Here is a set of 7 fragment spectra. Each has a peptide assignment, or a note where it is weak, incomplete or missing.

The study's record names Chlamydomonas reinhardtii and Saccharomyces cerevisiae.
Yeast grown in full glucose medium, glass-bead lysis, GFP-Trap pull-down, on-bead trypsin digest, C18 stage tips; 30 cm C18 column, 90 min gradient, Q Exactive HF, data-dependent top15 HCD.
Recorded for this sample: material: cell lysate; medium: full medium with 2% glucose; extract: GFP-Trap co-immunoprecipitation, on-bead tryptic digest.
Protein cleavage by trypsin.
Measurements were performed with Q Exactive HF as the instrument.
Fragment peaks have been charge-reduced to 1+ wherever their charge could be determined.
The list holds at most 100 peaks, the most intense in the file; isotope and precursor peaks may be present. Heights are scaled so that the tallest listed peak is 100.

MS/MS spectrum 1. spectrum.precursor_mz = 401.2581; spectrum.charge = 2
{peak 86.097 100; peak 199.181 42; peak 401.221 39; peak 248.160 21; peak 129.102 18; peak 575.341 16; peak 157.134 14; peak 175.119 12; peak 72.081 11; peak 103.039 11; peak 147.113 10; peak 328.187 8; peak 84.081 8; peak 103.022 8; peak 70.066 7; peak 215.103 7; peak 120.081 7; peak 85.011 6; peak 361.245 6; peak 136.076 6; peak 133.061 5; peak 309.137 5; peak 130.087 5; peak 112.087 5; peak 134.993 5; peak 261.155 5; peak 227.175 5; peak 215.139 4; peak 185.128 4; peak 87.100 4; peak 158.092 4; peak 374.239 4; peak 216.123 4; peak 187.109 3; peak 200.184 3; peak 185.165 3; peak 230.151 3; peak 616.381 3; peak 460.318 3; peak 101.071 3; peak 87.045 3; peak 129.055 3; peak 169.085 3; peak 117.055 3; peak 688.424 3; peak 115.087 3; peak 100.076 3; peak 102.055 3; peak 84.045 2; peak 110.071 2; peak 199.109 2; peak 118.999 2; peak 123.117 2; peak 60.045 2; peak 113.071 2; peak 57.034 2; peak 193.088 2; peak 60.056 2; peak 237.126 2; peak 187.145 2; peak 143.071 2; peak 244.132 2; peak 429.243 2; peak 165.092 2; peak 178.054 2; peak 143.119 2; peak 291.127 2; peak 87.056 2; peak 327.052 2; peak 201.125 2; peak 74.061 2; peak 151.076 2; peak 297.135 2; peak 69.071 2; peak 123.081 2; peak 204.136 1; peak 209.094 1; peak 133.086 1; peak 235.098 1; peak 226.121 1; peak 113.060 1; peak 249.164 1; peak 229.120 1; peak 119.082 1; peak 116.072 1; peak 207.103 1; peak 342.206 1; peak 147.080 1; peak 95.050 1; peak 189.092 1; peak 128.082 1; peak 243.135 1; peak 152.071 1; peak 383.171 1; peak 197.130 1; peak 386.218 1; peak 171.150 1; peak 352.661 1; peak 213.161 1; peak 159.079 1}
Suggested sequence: LIDVITK (45%); alternatively ILDVLTK (45%)
I/L variants: identical fragment masses.
Marked peaks (best match): 86.097 = Imm-L/I, 199.181 = a2, 248.160 = y2, 129.102 = y1-H2O, 575.341 = y5, 72.081 = Imm-V, 147.113 = y1, 328.187 = internal IDV, 84.081 = Imm-K-NH3, 215.103 = internal DV, 361.245 = y3, 130.087 = y1-NH3, 227.175 = b2, 215.139 = internal IT, 87.100 = Imm-L/I 13C, 187.109 = internal DV-CO, 200.184 = a2 13C, 185.165 = internal VI-CO, 230.151 = y2-H2O, 460.318 = y4, 688.424 = y6, 187.145 = internal IT-CO, 201.125 = internal ID-CO, 74.061 = Imm-T, 249.164 = y2 13C, 229.120 = internal ID, 342.206 = b3, 197.130 = internal IT-H2O, 213.161 = internal VI

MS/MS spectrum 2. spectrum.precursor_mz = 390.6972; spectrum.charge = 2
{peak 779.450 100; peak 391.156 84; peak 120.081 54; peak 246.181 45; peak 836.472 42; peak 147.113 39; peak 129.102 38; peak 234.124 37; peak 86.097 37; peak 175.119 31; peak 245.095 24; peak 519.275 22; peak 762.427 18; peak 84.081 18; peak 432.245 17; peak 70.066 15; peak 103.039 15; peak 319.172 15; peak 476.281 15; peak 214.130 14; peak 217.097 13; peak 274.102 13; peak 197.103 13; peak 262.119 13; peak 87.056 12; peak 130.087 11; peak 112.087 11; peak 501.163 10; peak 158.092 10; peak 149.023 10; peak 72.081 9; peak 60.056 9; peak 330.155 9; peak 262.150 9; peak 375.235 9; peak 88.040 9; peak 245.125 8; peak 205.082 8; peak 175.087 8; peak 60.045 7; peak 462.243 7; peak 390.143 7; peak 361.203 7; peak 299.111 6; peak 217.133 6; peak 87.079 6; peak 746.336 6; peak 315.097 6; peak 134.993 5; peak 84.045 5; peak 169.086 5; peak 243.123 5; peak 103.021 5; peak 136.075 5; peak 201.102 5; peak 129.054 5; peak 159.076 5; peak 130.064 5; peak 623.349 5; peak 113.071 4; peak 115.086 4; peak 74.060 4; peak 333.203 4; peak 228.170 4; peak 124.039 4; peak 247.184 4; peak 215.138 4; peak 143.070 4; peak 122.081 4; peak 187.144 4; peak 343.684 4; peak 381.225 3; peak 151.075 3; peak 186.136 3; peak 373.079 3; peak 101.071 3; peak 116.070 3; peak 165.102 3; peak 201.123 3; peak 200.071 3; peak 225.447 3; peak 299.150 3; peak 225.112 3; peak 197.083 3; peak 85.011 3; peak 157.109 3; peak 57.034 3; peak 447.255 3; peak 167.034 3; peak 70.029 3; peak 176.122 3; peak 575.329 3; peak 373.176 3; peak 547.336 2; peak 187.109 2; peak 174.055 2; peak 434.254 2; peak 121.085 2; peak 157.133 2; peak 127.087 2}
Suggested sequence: NFSADVK (85%)
Mass error: -1.9 ppm
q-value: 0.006
Protein: Acetyl-CoA carboxylase (ACC1, Q00955)
Marked peaks: 120.081 = Imm-F, 246.181 = y2, 147.113 = y1, 129.102 = y1-H2O, 234.124 = a2, 245.095 = b2-NH3, 519.275 = y5, 84.081 = Imm-K-NH3, 432.245 = y4, 274.102 = internal SAD, 262.119 = b2, 87.056 = a1, 130.087 = y1-NH3, 72.081 = Imm-V, 88.040 = Imm-D, 60.045 = Imm-S, 228.170 = y2-H2O, 247.184 = y2 13C, 121.085 = Imm-F 13C

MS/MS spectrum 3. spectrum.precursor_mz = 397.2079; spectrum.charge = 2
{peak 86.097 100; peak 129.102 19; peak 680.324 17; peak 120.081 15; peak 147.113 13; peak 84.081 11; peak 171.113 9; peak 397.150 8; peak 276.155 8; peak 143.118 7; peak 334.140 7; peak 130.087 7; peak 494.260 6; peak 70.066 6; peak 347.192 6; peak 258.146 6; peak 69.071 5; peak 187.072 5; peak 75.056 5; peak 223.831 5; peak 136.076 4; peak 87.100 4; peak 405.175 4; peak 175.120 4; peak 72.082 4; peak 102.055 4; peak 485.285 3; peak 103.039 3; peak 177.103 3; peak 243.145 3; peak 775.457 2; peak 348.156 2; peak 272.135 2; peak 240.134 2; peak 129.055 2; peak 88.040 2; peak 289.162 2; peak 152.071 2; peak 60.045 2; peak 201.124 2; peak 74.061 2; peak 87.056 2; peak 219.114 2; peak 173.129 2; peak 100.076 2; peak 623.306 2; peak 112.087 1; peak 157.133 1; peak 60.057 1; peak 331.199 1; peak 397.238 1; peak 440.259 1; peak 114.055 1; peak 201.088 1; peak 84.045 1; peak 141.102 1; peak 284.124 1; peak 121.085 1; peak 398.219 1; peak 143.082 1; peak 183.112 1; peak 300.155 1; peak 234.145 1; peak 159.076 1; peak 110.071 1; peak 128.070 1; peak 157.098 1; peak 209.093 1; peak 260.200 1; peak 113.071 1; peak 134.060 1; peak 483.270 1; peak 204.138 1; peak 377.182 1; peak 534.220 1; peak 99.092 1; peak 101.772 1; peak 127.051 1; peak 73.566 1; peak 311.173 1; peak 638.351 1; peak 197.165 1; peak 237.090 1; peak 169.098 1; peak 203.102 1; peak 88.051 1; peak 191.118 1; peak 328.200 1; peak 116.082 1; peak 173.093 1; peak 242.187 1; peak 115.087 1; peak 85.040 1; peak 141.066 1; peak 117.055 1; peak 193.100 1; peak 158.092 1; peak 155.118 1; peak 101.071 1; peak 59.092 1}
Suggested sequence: IGEFAEK (95%)
Mass error: -0.7 ppm
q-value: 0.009
Protein: 1-acyl-sn-glycerol-3-phosphate acyltransferase (SLC1, P33333)
Marked peaks: 86.097 = Imm-L/I, 129.102 = y1-H2O, 680.324 = y6, 120.081 = Imm-F, 147.113 = y1, 84.081 = Imm-K-NH3, 171.113 = b2, 276.155 = y2, 143.118 = a2, 334.140 = internal GEF, 130.087 = y1-NH3, 494.260 = y4, 347.192 = y3, 258.146 = y2-H2O, 187.072 = internal GE, 87.100 = Imm-L/I 13C, 405.175 = internal GEFA, 102.055 = Imm-E, 348.156 = internal EFA, 219.114 = internal FA, 623.306 = y5, 201.088 = internal AE, 84.045 = Imm-E-H2O, 121.085 = Imm-F 13C, 300.155 = b3, 159.076 = internal GE-CO, 191.118 = internal FA-CO, 173.093 = internal AE-CO

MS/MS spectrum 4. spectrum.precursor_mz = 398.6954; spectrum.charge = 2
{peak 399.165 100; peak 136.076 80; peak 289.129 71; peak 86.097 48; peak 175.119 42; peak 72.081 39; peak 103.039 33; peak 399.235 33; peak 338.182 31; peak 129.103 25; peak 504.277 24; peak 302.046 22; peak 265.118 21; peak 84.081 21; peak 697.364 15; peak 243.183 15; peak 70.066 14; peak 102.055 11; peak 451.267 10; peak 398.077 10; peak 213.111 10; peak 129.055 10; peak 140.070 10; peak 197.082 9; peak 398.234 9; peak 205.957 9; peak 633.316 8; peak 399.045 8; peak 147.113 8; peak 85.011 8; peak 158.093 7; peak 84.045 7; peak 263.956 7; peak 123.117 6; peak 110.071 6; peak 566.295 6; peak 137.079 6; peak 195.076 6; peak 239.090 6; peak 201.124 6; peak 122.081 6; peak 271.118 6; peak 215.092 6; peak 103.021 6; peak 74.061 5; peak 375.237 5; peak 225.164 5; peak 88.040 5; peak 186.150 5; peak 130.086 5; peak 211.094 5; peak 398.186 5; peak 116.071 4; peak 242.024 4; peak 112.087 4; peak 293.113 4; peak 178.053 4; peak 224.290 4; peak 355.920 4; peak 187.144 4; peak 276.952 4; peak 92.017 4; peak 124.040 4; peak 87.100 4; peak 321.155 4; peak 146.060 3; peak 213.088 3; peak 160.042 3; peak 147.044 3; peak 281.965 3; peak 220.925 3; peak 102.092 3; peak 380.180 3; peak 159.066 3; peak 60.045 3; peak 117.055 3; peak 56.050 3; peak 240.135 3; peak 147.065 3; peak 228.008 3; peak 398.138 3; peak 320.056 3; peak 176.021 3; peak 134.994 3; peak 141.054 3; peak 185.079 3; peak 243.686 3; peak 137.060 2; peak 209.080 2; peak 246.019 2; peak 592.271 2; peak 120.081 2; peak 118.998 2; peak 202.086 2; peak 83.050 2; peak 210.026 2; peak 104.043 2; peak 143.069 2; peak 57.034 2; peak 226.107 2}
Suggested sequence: unassigned

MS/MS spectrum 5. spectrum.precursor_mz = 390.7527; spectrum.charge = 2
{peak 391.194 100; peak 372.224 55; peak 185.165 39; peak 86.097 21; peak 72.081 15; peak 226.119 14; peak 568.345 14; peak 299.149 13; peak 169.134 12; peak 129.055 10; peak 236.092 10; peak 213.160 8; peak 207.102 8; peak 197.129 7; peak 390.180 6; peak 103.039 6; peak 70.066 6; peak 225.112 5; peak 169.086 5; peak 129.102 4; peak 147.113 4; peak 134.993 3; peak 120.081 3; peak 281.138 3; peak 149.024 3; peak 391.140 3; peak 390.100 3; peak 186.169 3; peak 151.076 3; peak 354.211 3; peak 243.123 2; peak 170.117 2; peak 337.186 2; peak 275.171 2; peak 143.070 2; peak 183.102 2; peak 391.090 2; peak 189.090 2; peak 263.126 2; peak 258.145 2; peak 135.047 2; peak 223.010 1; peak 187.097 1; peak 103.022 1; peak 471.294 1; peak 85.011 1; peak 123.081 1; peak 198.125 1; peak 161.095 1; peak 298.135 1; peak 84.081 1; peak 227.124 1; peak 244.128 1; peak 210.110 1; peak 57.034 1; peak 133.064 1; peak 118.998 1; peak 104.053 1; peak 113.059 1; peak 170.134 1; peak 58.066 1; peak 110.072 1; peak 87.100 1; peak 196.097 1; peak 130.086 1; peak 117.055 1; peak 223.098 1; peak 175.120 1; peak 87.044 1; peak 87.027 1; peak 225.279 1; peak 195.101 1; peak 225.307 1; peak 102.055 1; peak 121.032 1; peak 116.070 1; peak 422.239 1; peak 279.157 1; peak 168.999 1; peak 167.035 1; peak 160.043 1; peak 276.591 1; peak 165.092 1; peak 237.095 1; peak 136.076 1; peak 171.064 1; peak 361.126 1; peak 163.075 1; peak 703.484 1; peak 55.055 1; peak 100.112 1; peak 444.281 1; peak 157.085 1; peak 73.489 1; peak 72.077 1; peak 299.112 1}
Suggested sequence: VLPVPQK (80%)
Marked peaks: 372.224 = y3, 185.165 = a2, 86.097 = Imm-L/I, 72.081 = Imm-V, 226.119 = internal PQ, 568.345 = y5, 169.134 = internal PV-CO, 213.160 = b2, 197.129 = internal PV, 70.066 = Imm-P, 129.102 = y1-H2O, 147.113 = y1, 186.169 = a2 13C, 354.211 = y3-H2O, 275.171 = y2, 258.145 = y2-NH3, 471.294 = y4, 198.125 = internal PQ-CO, 84.081 = Imm-K-NH3, 227.124 = internal PQ 13C, 87.100 = Imm-L/I 13C, 130.086 = y1-NH3, 422.239 = internal PVPQ

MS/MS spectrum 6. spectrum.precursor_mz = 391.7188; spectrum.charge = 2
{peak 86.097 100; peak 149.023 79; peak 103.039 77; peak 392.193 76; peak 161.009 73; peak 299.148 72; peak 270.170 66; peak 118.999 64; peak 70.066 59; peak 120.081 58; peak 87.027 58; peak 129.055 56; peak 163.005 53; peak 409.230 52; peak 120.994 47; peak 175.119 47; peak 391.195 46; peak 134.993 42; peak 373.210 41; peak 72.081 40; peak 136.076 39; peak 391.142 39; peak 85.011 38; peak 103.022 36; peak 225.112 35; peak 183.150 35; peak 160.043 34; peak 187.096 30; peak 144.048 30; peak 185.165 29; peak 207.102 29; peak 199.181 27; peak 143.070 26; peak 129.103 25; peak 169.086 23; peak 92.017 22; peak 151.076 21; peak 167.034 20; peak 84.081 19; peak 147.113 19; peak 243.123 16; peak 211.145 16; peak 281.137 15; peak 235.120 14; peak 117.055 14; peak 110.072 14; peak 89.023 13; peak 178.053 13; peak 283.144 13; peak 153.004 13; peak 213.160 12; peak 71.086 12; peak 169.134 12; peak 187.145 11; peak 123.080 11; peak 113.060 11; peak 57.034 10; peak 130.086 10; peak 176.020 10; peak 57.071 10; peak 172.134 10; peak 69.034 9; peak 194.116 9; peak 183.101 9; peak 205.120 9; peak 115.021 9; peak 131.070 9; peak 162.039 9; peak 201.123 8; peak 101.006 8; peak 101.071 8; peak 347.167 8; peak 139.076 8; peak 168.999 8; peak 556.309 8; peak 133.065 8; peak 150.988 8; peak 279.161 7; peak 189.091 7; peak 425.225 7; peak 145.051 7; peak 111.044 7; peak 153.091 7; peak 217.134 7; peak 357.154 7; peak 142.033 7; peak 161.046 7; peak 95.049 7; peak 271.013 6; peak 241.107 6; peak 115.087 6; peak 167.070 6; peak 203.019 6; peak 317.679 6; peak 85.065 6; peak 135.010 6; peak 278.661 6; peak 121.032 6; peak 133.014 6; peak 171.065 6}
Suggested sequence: no peptide assigned

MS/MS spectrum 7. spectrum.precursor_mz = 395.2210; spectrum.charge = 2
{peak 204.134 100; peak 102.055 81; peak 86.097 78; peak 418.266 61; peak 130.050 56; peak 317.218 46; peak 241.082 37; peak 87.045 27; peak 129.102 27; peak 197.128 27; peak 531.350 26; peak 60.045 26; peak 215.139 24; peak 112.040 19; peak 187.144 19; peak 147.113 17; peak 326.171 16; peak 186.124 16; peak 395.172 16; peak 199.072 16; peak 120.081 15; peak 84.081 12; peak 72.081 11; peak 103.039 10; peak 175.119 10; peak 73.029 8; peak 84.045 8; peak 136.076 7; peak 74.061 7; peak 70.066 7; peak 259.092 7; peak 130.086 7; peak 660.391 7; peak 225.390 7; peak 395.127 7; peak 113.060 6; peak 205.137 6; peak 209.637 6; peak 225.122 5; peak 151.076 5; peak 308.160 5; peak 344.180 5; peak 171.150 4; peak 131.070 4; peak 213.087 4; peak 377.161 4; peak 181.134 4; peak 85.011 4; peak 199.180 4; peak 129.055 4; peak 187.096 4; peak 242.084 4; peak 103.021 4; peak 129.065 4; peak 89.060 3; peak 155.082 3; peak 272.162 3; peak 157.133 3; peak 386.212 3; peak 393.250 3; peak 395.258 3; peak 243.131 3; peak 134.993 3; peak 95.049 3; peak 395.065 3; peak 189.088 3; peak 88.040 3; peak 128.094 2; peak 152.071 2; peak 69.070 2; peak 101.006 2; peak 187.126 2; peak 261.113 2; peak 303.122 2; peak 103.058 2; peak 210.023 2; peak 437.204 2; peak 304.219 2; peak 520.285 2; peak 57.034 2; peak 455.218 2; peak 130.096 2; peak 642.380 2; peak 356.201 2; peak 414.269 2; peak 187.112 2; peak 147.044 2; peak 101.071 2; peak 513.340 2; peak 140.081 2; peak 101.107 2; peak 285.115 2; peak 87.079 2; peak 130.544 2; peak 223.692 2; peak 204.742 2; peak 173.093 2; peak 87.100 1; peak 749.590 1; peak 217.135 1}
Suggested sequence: [Acetyl]-SEITLGK (95%)
Mass error: -0.7 ppm
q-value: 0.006
Marked peaks: 204.134 = y2, 102.055 = a1, 86.097 = Imm-L/I, 418.266 = y4, 130.050 = b1, 317.218 = y3, 241.082 = b2-H2O, 129.102 = y1-H2O, 197.128 = internal IT-H2O, 531.350 = y5, 60.045 = Imm-S, 215.139 = internal IT, 187.144 = internal IT-CO, 147.113 = y1, 186.124 = y2-H2O, 84.081 = Imm-K-NH3, 84.045 = Imm-E-H2O, 74.061 = Imm-T, 259.092 = b2, 130.086 = y1-NH3, 660.391 = y6, 205.137 = y2 13C, 209.637 = y4++, 344.180 = a3, 242.084 = b2-H2O 13C, 272.162 = internal TLG, 386.212 = parent-H2O++, 187.126 = y2-H2O 13C, 103.058 = a1 13C, 455.218 = b4-H2O, 642.380 = y6-H2O, 513.340 = y5-H2O, 101.107 = Imm-K, 87.100 = Imm-L/I 13C